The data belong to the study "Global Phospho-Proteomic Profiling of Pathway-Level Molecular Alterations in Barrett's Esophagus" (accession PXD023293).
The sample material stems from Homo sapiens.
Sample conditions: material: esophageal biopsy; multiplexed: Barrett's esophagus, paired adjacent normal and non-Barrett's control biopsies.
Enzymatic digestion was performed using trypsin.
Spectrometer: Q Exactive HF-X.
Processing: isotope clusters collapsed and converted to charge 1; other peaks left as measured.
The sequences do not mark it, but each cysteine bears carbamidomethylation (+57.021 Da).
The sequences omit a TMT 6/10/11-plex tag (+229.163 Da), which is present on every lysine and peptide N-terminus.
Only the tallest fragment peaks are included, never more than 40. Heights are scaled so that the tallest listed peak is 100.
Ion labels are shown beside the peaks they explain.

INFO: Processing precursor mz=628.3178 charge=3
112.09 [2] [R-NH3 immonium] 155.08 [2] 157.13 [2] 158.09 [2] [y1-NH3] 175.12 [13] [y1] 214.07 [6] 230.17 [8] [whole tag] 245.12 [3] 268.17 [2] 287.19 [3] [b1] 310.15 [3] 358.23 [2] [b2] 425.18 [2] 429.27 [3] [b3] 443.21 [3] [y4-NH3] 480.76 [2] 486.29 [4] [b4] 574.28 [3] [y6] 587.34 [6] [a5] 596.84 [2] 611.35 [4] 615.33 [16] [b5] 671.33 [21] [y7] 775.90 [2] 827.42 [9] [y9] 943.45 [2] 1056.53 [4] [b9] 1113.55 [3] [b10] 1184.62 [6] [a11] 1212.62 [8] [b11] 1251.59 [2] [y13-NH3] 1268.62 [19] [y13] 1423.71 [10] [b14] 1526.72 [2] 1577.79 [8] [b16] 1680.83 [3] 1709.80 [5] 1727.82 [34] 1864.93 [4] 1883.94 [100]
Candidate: GAAGEP[Oxidation]GRDGVPGGPGMR
Probability correct: 99%
Chemical formula: C74[13C]4H128N25[15N]O26S | Intensity explained: 46% | Neutral mass: 1881.932 Da | Order taken from the database: P6-D9, P15-G16